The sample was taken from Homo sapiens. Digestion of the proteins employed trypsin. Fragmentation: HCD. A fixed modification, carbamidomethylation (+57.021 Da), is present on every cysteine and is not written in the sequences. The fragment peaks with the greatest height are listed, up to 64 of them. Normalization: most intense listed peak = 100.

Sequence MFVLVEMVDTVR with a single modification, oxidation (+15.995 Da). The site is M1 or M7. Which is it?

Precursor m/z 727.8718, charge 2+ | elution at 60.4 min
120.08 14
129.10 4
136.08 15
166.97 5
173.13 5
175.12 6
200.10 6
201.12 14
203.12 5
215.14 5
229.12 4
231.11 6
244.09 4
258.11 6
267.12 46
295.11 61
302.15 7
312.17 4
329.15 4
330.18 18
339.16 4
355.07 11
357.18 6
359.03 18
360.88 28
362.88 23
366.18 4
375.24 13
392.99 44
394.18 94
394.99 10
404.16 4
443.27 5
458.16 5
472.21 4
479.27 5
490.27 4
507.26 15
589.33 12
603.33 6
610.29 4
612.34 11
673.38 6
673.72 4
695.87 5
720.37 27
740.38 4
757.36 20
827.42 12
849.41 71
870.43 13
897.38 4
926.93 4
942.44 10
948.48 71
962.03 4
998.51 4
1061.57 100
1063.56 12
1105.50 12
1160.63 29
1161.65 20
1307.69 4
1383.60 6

What is seen for b3 at 394.18, y8 at 948.48 and y9 at 1061.57 fits M1 and does not fit M7. Site assignment: M1 (M[Oxidation]FVLVEMVDTVR).

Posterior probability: 99%
Identified fragments: {"120.08": "imm F", "173.13": "internal TV-CO", "175.12": "y1", "201.12": "internal TV", "229.12": "internal VE", "231.11": "b2-CH4SO", "267.12": "a2", "295.11": "b2", "330.18": "b3-CH4SO", "366.18": "a3", "375.24": "y3", "394.18": "b3", "443.27": "b4-CH4SO", "479.27": "a4", "490.27": "y4", "507.26": "b4", "589.33": "y5", "720.37": "y6", "849.41": "y7", "948.48": "y8", "1061.57": "y9", "1160.63": "y10"}